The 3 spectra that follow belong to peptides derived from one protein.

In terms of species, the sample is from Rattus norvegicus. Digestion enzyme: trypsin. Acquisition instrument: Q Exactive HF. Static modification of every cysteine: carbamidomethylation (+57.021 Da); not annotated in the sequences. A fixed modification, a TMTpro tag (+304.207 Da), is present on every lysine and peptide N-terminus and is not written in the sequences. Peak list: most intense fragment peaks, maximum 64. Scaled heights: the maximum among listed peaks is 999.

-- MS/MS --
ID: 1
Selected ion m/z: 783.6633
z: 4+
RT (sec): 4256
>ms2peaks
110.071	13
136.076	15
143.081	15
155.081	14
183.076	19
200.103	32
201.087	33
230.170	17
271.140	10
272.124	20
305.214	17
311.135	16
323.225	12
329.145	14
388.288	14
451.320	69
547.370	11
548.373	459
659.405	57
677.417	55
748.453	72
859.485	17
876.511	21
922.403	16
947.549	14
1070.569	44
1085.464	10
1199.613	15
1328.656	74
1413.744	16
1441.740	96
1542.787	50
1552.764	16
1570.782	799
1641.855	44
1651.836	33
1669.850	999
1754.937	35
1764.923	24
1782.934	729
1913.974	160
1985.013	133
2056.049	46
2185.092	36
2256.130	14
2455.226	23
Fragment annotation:
451.32: y1 +K
548.37: y2 +P
677.42: y3 +E
748.45: y4 +A
876.51: y5 +Q
947.55: y6 +A
1070.57: b6
1199.61: b7 +E
1328.66: b8 +E
1441.74: b9 +L
1570.78: b10 +E
1669.85: b11 +V
1782.93: b12 +L
1913.97: b13 +M
1985.01: b14 +A
2056.05: b15 +A
2185.09: b16 +E
2256.13: b17 +A
2455.23: b19 +QA
659.41: y3-18
859.49: y5-17
1552.76: b10-18
1651.84: b11-18
1764.92: b12-18
1413.74: a9
1542.79: a10
1641.86: a11
1754.94: a12
143.08: int. AA
183.08: int. AE-18
200.10: int. AQ
201.09: int. AE
271.14: int. AQA
272.12: int. AAE
311.14: int. EAQ-18
329.15: int. EAQ
110.07: immonium H
136.08: immonium Y
305.21: tag ion
ID: RPYPHDEELEVLMAAEAQAEPK
Est. probability: 99%

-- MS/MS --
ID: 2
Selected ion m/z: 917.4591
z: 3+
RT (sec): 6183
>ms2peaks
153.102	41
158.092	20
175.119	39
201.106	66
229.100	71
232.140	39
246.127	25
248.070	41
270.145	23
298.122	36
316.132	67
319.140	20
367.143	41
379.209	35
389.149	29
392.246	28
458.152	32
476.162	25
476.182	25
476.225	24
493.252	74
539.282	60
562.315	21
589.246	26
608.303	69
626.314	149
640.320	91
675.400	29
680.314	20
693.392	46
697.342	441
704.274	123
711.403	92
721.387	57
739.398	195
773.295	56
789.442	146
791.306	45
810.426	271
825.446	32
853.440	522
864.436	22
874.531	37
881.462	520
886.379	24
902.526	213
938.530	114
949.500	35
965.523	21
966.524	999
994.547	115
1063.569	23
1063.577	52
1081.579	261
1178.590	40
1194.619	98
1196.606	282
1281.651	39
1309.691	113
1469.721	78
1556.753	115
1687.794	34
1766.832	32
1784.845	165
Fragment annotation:
175.12: y1 +R
232.14: y2 +G
379.21: y3 +F
493.25: y4 +N
640.32: y5 +F
697.34: y6 +G
810.43: y7 +L
881.46: y8 +A
994.55: y9 +I
1081.58: y10 +S
1196.61: y11 +D
1309.69: y12 +L
1469.72: y13 +C
1556.75: y14 +S
1687.79: y15 +M
1784.85: y16 +P
392.25: b1 +S
539.28: b2 +M(+15.99)
626.31: b3 +S
739.40: b4 +I
853.44: b5 +N
966.52: b6 +L
1063.58: b7 +P
1194.62: b8 +M
1281.65: b9 +S
158.09: y1-17
476.23: y4-17
680.31: y6-17
864.44: y8-17
1063.57: y10-18
1178.59: y11-18
1766.83: y16-18
562.32: b3-64
608.30: b3-18
675.40: b4-64
721.39: b4-18
789.44: b5-64
902.53: b6-64
949.50: b6-17
711.40: a4
825.45: a5
938.53: a6
201.11: int. PM-28
229.10: int. PM
248.07: int. SC
298.12: int. PMS-18
316.13: int. PMS
319.14: int. GFN
389.15: int. CLD
476.16: int. PMSC
476.18: int. SCLD
589.25: int. PMSCL
704.27: int. PMSCLD
ID: SM(+15.99)SINLPMSCLDSIALGFNFGR
Est. probability: 99%

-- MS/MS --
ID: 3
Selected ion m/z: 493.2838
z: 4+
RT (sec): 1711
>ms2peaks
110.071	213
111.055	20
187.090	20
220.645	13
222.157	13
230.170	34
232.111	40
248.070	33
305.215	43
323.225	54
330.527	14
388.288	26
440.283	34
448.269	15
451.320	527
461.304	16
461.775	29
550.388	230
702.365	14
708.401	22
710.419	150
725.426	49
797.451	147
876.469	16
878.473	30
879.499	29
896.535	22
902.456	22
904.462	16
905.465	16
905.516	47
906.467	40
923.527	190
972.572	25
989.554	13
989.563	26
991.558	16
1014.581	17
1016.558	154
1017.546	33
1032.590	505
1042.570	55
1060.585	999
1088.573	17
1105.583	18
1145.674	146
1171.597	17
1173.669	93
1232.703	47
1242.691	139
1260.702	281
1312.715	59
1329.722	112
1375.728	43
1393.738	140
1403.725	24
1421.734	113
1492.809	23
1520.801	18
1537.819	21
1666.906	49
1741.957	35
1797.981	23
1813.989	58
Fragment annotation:
451.32: y1 +K
550.39: y2 +V
710.42: y3 +C
797.45: y4 +S
725.43: b3 +YTR
923.53: b5 +PT
1060.59: b6 +H
1173.67: b7 +L
1260.70: b8 +S
708.40: b3-17
905.52: b5-18
1042.57: b6-18
1242.69: b8-18
440.28: a1
1032.59: a6
1145.67: a7
1232.70: a8
248.07: int. SC
110.07: immonium H
305.22: tag ion
ID: YTRPTHLSCVK
Est. probability: 99%

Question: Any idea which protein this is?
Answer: Microtubule-associated protein 2 (Map2, P15146).